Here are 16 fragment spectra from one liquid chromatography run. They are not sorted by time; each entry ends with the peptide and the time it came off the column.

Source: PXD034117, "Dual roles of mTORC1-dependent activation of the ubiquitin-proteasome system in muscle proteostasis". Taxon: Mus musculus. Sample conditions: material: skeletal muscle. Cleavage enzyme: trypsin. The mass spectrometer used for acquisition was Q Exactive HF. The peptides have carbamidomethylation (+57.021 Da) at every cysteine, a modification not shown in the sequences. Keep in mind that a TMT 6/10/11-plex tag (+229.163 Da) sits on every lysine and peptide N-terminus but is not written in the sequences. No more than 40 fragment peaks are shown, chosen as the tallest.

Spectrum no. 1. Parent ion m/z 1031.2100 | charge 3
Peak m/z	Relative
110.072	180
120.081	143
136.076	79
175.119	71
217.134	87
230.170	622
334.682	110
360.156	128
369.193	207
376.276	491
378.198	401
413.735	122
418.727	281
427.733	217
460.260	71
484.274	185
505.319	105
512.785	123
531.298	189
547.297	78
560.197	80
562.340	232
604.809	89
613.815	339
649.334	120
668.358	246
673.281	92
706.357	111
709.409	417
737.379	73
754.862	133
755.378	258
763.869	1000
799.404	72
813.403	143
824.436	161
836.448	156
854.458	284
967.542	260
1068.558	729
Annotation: 376.276 -> y1, 505.319 -> y2, 562.340 -> y3, 709.409 -> y4, 824.436 -> y5, 1068.558 -> y7, 460.260 -> b2, 531.298 -> b3, 668.358 -> b4, 334.682 -> b4(2+), 378.198 -> b5(2+), 854.458 -> b6, 427.733 -> b6(2+), 967.542 -> b7, 484.274 -> b7(2+), 512.785 -> b8(2+), 613.815 -> b10(2+), 649.334 -> b11(2+), 706.357 -> b12(2+), 763.869 -> b13(2+), 813.403 -> b14(2+), 737.379 -> b5-H2O, 369.193 -> b5-H2O(2+), 836.448 -> b6-H2O, 418.727 -> b6-H2O(2+), 547.297 -> b9-H2O(2+), 604.809 -> b10-H2O(2+), 754.862 -> b13-H2O(2+), 360.156 -> internal-PFD, 110.072 -> imm(H), 120.081 -> imm(F), 230.170 -> intact tag
Peptide call: ETAHSVLGSDANDVVVTVPFDFGEK (0.99)
Eluted at 82.8 min

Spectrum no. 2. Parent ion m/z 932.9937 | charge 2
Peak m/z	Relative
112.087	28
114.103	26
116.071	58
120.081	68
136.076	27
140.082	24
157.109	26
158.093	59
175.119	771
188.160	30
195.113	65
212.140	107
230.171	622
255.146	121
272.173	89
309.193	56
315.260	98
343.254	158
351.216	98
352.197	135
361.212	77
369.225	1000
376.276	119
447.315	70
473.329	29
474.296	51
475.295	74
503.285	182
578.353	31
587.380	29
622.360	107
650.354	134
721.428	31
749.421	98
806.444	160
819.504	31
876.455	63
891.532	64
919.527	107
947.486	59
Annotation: 175.119 -> y1, 272.173 -> y2, 369.225 -> y3, 343.254 -> b1, 503.285 -> b2, 650.354 -> b3, 749.421 -> b4, 806.444 -> b5, 919.527 -> b6, 157.109 -> y1-H2O, 158.093 -> y1-NH3, 255.146 -> y2-NH3, 351.216 -> y3-H2O, 352.197 -> y3-NH3, 315.260 -> a1, 475.295 -> a2, 622.360 -> a3, 721.428 -> a4, 891.532 -> a6, 195.113 -> internal-PP, 112.087 -> imm(R-NH3), 120.081 -> imm(F), 230.171 -> intact tag
Peptide call: LCFVGLMSMIDPPR (0.99)
Eluted at 96.0 min

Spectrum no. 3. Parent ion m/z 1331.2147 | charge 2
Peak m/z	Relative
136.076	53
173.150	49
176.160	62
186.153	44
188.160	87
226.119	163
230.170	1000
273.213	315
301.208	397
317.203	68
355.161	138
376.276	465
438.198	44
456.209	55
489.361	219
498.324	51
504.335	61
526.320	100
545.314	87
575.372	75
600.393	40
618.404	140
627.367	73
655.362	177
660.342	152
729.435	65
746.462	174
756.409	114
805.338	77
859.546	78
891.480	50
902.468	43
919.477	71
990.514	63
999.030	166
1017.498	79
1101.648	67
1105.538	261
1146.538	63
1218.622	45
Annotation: 376.276 -> y1, 489.361 -> y2, 618.404 -> y3, 746.462 -> y4, 859.546 -> y5, 1101.648 -> y7, 301.208 -> b1, 526.320 -> b3, 655.362 -> b4, 756.409 -> b5, 919.477 -> b6, 990.514 -> b7, 1105.538 -> b8, 1218.622 -> b9, 600.393 -> y3-H2O, 729.435 -> y4-NH3, 273.213 -> a1, 498.324 -> a3, 627.367 -> a4, 891.480 -> a6, 226.119 -> internal-PQ, 355.161 -> internal-PQE, 456.209 -> internal-PQET, 136.076 -> imm(Y), 230.170 -> intact tag
Peptide call: APQETYADIGGLDNQIQEIK (0.99)
Eluted at 71.1 min

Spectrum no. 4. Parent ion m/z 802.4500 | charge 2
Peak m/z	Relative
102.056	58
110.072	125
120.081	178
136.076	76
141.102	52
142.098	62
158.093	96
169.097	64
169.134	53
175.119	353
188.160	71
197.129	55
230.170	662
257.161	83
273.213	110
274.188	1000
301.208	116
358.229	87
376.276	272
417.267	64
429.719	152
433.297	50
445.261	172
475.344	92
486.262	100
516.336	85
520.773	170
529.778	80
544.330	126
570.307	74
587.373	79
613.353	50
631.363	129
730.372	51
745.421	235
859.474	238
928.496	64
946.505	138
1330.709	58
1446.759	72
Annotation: 175.119 -> y1, 274.188 -> y2, 745.421 -> y7, 301.208 -> b1, 358.229 -> b2, 445.261 -> b3, 544.330 -> b4, 631.363 -> b5, 859.474 -> b7, 946.505 -> b8, 1330.709 -> b12, 158.093 -> y1-NH3, 257.161 -> y2-NH3, 613.353 -> b5-H2O, 928.496 -> b8-H2O, 273.213 -> a1, 417.267 -> a3, 516.336 -> a4, 230.170 -> intact tag
Peptide call: AGSVSLDSVLGDVR (0.99)
Eluted at 70.3 min

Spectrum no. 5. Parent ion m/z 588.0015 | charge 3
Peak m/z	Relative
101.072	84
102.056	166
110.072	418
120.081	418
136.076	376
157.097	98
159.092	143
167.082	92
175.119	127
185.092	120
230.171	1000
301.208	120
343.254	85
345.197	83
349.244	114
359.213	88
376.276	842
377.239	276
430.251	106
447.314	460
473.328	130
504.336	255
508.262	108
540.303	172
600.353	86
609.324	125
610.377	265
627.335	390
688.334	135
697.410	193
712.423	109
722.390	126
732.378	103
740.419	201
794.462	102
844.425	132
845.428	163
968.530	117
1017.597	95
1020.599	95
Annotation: 376.276 -> y1, 447.314 -> y2, 610.377 -> y3, 697.410 -> y4, 794.462 -> y5, 377.239 -> b1, 540.303 -> b2, 627.335 -> b3, 740.419 -> b4, 968.530 -> b6, 609.324 -> b3-H2O, 349.244 -> a1, 712.423 -> a4, 157.097 -> internal-PS-CO, 167.082 -> internal-PS-H2O, 185.092 -> internal-PS, 120.081 -> imm(F), 136.076 -> imm(Y), 230.171 -> intact tag
Peptide call: FYSLLDPSYAK (0.99)
Eluted at 83.7 min

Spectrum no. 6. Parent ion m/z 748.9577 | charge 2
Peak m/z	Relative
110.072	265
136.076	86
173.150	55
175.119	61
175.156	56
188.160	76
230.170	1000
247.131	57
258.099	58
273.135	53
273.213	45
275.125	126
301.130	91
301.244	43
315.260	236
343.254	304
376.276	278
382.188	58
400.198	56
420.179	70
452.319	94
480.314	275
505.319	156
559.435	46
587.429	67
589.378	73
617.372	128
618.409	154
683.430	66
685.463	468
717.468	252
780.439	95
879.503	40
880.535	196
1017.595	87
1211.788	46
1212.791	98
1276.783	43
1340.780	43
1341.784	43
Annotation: 376.276 -> y1, 505.319 -> y2, 618.409 -> y3, 717.468 -> y4, 880.535 -> y5, 1017.595 -> y6, 343.254 -> b1, 480.314 -> b2, 617.372 -> b3, 780.439 -> b4, 879.503 -> b5, 315.260 -> a1, 452.319 -> a2, 589.378 -> a3, 247.131 -> internal-HH-CO, 273.135 -> internal-HY-CO, 275.125 -> internal-HH, 301.130 -> internal-HY, 400.198 -> internal-HYV, 110.072 -> imm(H), 136.076 -> imm(Y), 230.170 -> intact tag
Peptide call: IHHYVIEK (0.99)
Eluted at 30.5 min

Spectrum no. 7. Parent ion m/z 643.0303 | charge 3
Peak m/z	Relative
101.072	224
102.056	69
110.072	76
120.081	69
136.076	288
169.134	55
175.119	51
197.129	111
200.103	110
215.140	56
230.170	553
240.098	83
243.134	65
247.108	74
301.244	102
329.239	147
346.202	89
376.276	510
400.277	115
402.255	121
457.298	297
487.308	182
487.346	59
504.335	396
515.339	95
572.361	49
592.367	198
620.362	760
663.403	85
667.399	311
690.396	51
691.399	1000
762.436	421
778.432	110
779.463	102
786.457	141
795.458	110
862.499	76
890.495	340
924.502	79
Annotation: 376.276 -> y1, 504.335 -> y2, 667.399 -> y3, 795.458 -> y4, 924.502 -> y5, 329.239 -> b1, 400.277 -> b2, 457.298 -> b3, 620.362 -> b4, 691.399 -> b5, 762.436 -> b6, 890.495 -> b7, 487.308 -> y2-NH3, 778.432 -> y4-NH3, 301.244 -> a1, 592.367 -> a4, 663.403 -> a5, 862.499 -> a7, 200.103 -> internal-AQ, 215.140 -> internal-LE-CO, 243.134 -> internal-LE, 101.072 -> imm(Q), 102.056 -> imm(E), 136.076 -> imm(Y), 230.170 -> intact tag
Peptide call: VAGYAAQLEQYQK (0.99)
Eluted at 58.9 min

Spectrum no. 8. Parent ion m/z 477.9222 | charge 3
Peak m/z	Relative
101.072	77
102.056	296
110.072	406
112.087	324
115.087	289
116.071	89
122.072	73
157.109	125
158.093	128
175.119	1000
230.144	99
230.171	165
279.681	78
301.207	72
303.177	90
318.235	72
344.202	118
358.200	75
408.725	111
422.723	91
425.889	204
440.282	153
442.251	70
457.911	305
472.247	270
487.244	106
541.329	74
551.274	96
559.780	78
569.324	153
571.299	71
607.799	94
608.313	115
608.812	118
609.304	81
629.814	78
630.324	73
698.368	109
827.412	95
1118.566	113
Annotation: 175.119 -> y1, 230.144 -> y3(2+), 301.207 -> b1, 358.200 -> b4(2+), 422.723 -> b5(2+), 487.244 -> b6(2+), 551.274 -> b7(2+), 157.109 -> y1-H2O, 158.093 -> y1-NH3, 442.251 -> y3-NH3, 571.299 -> y4-NH3, 440.282 -> b2-NH3, 569.324 -> b3-NH3, 698.368 -> b4-NH3, 827.412 -> b5-NH3, 472.247 -> prec-NH3(3+), 101.072 -> imm(Q), 102.056 -> imm(E), 112.087 -> imm(R-NH3), 230.171 -> intact tag
Peptide call: AREEEEQRR (0.99)
Eluted at 9.5 min

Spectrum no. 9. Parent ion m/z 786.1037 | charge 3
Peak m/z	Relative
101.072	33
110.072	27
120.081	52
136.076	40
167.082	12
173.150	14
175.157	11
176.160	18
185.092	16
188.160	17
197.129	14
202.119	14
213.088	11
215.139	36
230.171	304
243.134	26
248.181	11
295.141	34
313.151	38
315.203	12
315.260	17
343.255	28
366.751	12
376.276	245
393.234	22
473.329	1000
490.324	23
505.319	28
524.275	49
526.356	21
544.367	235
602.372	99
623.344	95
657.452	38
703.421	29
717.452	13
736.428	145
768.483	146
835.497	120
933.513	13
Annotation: 376.276 -> y1, 505.319 -> y2, 602.372 -> y3, 703.421 -> y4, 933.513 -> y6, 393.234 -> b1, 524.275 -> b2, 623.344 -> b3, 736.428 -> b4, 835.497 -> b5, 295.141 -> internal-PSQ-H2O, 313.151 -> internal-PSQ, 101.072 -> imm(Q), 136.076 -> imm(Y), 230.171 -> intact tag
Peptide call: YMVLVPSQLYTETPEK (0.99)
Eluted at 79.1 min

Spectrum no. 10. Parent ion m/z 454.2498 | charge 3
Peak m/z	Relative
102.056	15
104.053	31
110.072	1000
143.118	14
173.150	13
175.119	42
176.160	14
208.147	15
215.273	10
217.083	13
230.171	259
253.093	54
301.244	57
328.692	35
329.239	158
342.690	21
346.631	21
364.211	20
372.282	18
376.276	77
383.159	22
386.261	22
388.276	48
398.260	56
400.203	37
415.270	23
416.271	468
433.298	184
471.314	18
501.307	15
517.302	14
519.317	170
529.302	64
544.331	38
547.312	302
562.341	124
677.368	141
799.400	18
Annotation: 376.276 -> y1, 433.298 -> y2, 562.341 -> y3, 677.368 -> y4, 329.239 -> b1, 416.271 -> b2, 547.312 -> b3, 342.690 -> b4(2+), 799.400 -> b5, 400.203 -> b5(2+), 544.331 -> y3-H2O, 398.260 -> b2-H2O, 529.302 -> b3-H2O, 301.244 -> a1, 388.276 -> a2, 519.317 -> a3, 253.093 -> internal-HD, 102.056 -> imm(E), 104.053 -> imm(M), 110.072 -> imm(H), 230.171 -> intact tag
Peptide call: VSMHDEGK (0.99)
Eluted at 25.3 min

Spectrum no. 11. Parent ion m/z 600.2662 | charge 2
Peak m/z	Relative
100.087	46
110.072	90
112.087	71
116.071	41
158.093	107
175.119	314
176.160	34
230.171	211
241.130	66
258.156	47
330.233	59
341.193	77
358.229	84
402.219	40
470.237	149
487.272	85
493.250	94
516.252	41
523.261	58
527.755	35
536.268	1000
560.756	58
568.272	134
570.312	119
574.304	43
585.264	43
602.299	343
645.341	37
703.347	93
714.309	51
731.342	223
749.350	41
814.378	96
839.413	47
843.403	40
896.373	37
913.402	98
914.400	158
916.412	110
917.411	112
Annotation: 175.119 -> y1, 358.229 -> b1, 487.272 -> b2, 602.299 -> b3, 731.342 -> b4, 158.093 -> y1-NH3, 258.156 -> y2-CH4SO, 714.309 -> b4-NH3, 814.378 -> b5-CH4SO, 330.233 -> a1, 574.304 -> a3, 703.347 -> a4, 112.087 -> imm(R-NH3), 230.171 -> intact tag
Peptide call: QEDEM(ox)M(ox)R (0.99)
Eluted at 14.5 min

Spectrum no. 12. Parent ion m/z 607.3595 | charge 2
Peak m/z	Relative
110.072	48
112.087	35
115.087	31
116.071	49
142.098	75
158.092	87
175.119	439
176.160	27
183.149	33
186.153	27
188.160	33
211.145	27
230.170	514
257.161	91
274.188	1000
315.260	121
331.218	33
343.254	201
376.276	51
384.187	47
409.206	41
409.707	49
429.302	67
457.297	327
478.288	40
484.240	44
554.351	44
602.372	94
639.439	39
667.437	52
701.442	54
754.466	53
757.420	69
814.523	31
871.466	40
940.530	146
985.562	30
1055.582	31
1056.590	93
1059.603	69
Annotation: 175.119 -> y1, 274.188 -> y2, 757.420 -> y7, 871.466 -> y8, 343.254 -> b1, 457.297 -> b2, 554.351 -> b3, 667.437 -> b4, 754.466 -> b5, 940.530 -> b7, 158.092 -> y1-NH3, 257.161 -> y2-NH3, 315.260 -> a1, 429.302 -> a2, 639.439 -> a4, 183.149 -> internal-PL-CO, 211.145 -> internal-PL, 484.240 -> internal-PLSAD, 112.087 -> imm(R-NH3), 230.170 -> intact tag
Peptide call: LNPLSADVR (0.99)
Eluted at 53.0 min

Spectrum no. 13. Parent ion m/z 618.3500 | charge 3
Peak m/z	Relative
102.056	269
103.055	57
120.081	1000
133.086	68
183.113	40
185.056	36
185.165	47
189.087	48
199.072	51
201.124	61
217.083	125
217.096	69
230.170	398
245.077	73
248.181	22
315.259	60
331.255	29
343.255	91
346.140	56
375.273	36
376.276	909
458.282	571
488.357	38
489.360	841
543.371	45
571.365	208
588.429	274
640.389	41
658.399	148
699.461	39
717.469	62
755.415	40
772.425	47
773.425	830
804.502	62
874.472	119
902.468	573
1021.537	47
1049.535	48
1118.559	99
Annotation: 376.276 -> y1, 489.360 -> y2, 588.429 -> y3, 717.469 -> y4, 804.502 -> y5, 343.255 -> b1, 458.282 -> b2, 571.365 -> b3, 658.399 -> b4, 773.425 -> b5, 902.468 -> b6, 1049.535 -> b7, 699.461 -> y4-H2O, 640.389 -> b4-H2O, 755.415 -> b5-H2O, 1118.559 -> b8-H2O, 315.259 -> a1, 543.371 -> a3, 874.472 -> a6, 1021.537 -> a7, 183.113 -> internal-IS-H2O, 189.087 -> internal-SE-CO, 199.072 -> internal-SE-H2O, 201.124 -> internal-IS, 217.083 -> internal-SE, 245.077 -> internal-DE, 102.056 -> imm(E), 120.081 -> imm(F), 230.170 -> intact tag
Peptide call: LDISDEFSEVIK (0.99)
Eluted at 84.1 min

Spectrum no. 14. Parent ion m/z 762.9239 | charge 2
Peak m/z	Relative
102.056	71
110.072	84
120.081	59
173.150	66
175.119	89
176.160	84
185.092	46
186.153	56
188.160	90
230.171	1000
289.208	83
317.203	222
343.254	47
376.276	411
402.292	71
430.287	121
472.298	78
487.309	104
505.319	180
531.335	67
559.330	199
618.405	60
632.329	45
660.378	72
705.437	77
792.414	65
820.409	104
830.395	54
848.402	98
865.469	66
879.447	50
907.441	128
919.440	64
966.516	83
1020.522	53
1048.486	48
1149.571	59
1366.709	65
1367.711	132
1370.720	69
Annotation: 376.276 -> y1, 505.319 -> y2, 618.405 -> y3, 705.437 -> y4, 865.469 -> y5, 966.516 -> y6, 317.203 -> b1, 430.287 -> b2, 559.330 -> b3, 660.378 -> b4, 820.409 -> b5, 907.441 -> b6, 1020.522 -> b7, 1149.571 -> b8, 487.309 -> y2-H2O, 289.208 -> a1, 402.292 -> a2, 531.335 -> a3, 792.414 -> a5, 879.447 -> a6, 102.056 -> imm(E), 230.171 -> intact tag
Peptide call: SLETCSIEK (0.99)
Eluted at 42.8 min

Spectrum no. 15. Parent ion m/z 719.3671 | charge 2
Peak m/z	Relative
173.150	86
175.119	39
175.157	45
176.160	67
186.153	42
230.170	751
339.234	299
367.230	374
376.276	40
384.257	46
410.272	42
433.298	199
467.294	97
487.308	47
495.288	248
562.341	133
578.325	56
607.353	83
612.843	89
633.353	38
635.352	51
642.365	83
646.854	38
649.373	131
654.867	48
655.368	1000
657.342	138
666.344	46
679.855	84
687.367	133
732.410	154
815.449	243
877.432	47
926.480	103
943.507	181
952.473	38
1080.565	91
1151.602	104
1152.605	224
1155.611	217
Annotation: 376.276 -> y1, 433.298 -> y2, 562.341 -> y3, 649.373 -> y4, 367.230 -> b1, 495.288 -> b2, 732.410 -> y5-CH4SO, 578.325 -> b3-CH4SO, 339.234 -> a1, 467.294 -> a2, 687.367 -> prec-CH4SO(2+), 230.170 -> intact tag
Peptide call: HQM(ox)M(ox)SEGK (0.99)
Eluted at 14.2 min

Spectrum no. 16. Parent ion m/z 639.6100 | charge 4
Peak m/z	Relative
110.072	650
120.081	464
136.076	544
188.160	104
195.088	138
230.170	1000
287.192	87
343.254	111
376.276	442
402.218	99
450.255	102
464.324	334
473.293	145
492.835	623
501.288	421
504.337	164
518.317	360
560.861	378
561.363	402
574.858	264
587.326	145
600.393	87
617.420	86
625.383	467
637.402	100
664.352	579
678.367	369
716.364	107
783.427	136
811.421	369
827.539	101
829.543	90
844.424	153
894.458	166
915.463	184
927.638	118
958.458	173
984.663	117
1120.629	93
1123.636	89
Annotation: 376.276 -> y1, 927.638 -> y4, 464.324 -> y4(2+), 984.663 -> y5, 492.835 -> y5(2+), 561.363 -> y6(2+), 402.218 -> b2, 501.288 -> b3, 664.352 -> b4, 811.421 -> b5, 958.458 -> b6, 894.458 -> b6-CH4SO, 473.293 -> a3, 783.427 -> a5, 195.088 -> internal-HG, 110.072 -> imm(H), 120.081 -> imm(F), 136.076 -> imm(Y), 230.170 -> intact tag
Peptide call: DGVYFM(ox)YEALHGPPKK (0.90)
Probably mixed in: IEDEQALGSQLQK (3+, m/z 639.70): 504.337 -> y2, 587.326 -> b3, 617.420 -> y3, 716.364 -> b4, 844.424 -> b5, 915.463 -> b6
Eluted at 49.9 min